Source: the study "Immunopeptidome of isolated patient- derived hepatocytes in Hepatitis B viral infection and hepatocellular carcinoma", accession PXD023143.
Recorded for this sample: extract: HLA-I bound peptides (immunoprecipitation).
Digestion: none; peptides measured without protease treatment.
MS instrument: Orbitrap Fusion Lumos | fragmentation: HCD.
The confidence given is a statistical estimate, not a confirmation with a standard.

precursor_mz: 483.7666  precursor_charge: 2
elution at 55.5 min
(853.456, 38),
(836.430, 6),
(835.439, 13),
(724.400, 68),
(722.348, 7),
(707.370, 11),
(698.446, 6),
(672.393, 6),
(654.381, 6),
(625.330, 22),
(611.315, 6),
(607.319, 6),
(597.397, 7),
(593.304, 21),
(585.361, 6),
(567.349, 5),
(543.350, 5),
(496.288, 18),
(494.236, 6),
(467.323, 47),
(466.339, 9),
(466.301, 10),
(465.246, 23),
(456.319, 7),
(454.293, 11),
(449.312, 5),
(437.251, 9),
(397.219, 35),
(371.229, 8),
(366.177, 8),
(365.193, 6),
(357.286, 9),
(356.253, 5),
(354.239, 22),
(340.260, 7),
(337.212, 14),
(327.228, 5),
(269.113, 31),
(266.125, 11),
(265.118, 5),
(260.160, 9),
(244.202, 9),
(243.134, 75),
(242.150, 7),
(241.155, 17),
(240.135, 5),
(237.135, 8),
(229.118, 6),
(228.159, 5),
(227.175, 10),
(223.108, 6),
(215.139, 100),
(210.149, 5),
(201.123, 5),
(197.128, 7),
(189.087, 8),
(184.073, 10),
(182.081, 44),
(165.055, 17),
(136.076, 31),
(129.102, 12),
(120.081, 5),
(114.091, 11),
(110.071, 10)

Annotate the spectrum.
a2+ (215.139) | b2+ (243.134) | y6+ (724.400) | y3+ (397.219) | VEVH internal (465.246) | y5+ (625.330) | y4+ (496.288) | b6+ (707.370) | HQ internal (266.125) | y1-H2O+ (114.091) | immonium H (110.071) | y2+ (260.160) | EVH internal (366.177) | VH internal (237.135) | y2-H2O+ (242.150) | VHQ internal (365.193) | y5-H2O+ (607.319) | EVHQ internal (494.236) | EV internal (229.118) | y4-NH3++ (240.135) | EV-CO internal (201.123)

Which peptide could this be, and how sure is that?
LEVEVHQL (0.99)

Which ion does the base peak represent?
m/z 215.139 corresponds to a2+, i.e. the first 2 residues (LE), charge 1+, minus CO.